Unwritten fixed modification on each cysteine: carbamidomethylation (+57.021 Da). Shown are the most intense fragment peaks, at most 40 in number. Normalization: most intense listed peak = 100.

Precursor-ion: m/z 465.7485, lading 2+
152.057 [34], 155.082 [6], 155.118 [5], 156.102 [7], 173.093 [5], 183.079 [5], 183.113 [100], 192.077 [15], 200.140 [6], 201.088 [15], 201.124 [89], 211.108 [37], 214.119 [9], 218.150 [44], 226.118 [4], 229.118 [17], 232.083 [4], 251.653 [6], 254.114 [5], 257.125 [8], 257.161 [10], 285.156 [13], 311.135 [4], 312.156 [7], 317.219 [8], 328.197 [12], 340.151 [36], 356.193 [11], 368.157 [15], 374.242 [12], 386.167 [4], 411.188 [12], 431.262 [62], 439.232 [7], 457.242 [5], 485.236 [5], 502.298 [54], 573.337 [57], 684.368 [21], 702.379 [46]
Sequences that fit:
  EVEAAGGVAK (almost certain)
Modifications: none; Precursor error: +0.7 ppm; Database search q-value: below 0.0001; Source protein: Dihydroxy-acid dehydratase (ilvD, Q5LN98); Position in protein: 63-72; Residues whose order the peaks leave open: E1-V2, A9-K10
Peak labels: internal-EA-CO 173.093; internal-EA-H2O 183.079; y2-H2O 200.140; internal-EA 201.088; a2 201.124; b2-H2O 211.108; internal-GGV 214.119; y2 218.150; b2 229.118; y6++ 251.653; internal-AAGG 257.125; internal-AGGV 285.156; y3 317.219; b3-H2O 340.151; y4 374.242; b4-H2O 411.188; y5 431.262; y6 502.298; y7 573.337; y8-H2O 684.368; y8 702.379

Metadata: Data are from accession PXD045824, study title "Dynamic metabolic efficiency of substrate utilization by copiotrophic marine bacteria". Species listed for the study: Alteromonas macleodii and Ruegeria pomeroyi DSS-3. Recorded for this sample: strain: DSS-3; material: cells; medium: glucose + acetate. The proteins underwent trypsin digestion. These spectra were measured on Orbitrap Fusion.